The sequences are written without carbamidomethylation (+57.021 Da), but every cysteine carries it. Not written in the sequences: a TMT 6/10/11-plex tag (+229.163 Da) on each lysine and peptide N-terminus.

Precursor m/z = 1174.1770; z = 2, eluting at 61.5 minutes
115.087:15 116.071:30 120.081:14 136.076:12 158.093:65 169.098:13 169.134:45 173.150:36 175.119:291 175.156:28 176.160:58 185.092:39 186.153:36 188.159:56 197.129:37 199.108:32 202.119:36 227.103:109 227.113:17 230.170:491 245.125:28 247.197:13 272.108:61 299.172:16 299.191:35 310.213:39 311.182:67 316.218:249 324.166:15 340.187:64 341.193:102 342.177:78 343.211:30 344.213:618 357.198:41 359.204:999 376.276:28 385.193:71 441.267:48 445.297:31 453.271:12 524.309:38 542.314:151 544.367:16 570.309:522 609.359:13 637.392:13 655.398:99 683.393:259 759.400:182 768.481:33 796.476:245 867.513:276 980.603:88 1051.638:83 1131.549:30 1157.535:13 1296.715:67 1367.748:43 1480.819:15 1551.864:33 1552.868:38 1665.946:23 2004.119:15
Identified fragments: y1 +R (175.119) | y3 +PS (359.204) | y7 (759.400) | y12 (1296.715) | y13 +A (1367.748) | y15 +AI (1551.864) | b1 +N (344.213) | b2 +P (441.267) | b3 +E (570.309) | b4 +I (683.393) | b5 +L (796.476) | b6 +A (867.513) | b7 +I (980.603) | b8 +A (1051.638) | y1-NH3 (158.093) | y2-NH3 (245.125) | y3-H2O (341.193) | y3-NH3 (342.177) | a1 (316.218) | a3 (542.314) | a4 (655.398) | a5 (768.481) | internal AP (169.098) | internal PV-CO (169.134) | internal PS (185.092) | internal PV (197.129) | internal PE-CO (199.108) | internal PE (227.103) | internal PVL (310.213) | internal PEI (340.187) | internal PEIL (453.271) | internal PEILA (524.309) | internal PVLLDA (609.359) | internal PEILAI (637.392) | whole tag (230.170) | y15 13C (1552.868)
Peptide call: NPEILAIAPVLLDALTDPSR - very strong
Molecular formula: C103[13C]4H180N25[15N]O32; Calculated monoisotopic mass: 2346.3362 Da; Intensity explained: 87%; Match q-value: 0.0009; Protein's organism: Mus musculus; Measured neutral mass: 2346.339 Da

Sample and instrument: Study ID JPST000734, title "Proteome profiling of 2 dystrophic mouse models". The biological source of the sample is Mus musculus. Conditions of this sample: strain: C57BL/6 background; material: tibialis anterior muscle; health: mixed: healthy and Duchenne muscular dystrophy models; time: 80 weeks of age; multiplexed genotypes: wild type, mdx, mdx52 (3 mice each); fraction: IEF fraction 12. Digestion: trypsin. Precursors were fragmented using HCD; instrument: Q Exactive.